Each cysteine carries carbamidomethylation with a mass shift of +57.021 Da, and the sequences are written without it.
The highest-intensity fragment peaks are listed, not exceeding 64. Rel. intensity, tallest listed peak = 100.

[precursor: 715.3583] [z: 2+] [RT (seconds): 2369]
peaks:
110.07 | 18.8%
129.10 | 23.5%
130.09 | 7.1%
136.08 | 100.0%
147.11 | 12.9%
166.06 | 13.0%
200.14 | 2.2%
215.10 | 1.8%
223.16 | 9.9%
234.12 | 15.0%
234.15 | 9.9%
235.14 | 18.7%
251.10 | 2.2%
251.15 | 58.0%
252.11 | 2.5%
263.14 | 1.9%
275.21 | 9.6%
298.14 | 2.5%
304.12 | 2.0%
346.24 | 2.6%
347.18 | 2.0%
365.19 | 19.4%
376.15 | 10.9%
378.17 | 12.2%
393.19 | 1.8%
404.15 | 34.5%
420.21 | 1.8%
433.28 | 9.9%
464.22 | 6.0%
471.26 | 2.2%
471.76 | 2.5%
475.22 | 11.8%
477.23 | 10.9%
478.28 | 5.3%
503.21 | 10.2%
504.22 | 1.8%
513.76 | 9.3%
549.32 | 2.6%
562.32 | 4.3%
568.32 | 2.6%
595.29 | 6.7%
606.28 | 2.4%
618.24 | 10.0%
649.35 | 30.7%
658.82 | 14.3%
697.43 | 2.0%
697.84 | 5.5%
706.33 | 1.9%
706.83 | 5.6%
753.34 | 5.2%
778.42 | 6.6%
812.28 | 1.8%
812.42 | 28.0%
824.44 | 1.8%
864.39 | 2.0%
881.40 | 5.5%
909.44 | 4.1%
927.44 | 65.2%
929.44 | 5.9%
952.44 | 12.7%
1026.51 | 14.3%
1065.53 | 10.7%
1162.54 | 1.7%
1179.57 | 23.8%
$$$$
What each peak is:
y1	147.11
y2	234.15
y4	420.21
y5	477.23
y6	606.28
y7	753.34
y8	881.40
y9	952.44
y10	1065.53
y11	1179.57
y12²⁺	658.82
b2	251.15
b3	365.19
b4	478.28
b5	549.32
b7	824.44
y1-H2O	129.10
y1-NH3	130.09
y8-NH3	864.39
y11-NH3	1162.54
b3-H2O	347.18
a2	223.16
H immonium	110.07
Best candidate: LHNLAQFEGGESK (high)
Mods: none
Formula: C62H96N18O21
Calculated mass: 1428.6997 Da
Precursor mass error: +1.6 ppm
Bond coverage: 11 of 12
Protein: Transformation/transcription domain-associated protein (TRRAP, Q9Y4A5)
Protein's organism: Homo sapiens
Observed mass: 1428.702 Da
Order taken from the database: G10-E11

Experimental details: The biological source of the sample is Homo sapiens. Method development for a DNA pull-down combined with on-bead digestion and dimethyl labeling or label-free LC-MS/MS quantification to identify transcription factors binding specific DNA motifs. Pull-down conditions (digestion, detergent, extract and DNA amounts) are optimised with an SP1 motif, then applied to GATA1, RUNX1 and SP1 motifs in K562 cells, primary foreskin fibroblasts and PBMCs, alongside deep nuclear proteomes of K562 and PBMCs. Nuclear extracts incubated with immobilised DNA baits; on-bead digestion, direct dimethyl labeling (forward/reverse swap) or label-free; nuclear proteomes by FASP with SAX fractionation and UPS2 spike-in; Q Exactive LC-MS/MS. Experimental condition: treatment: SP1 motif DNA; method: label-free. The proteins had been digested by trypsin. Which fragmentation method? HCD.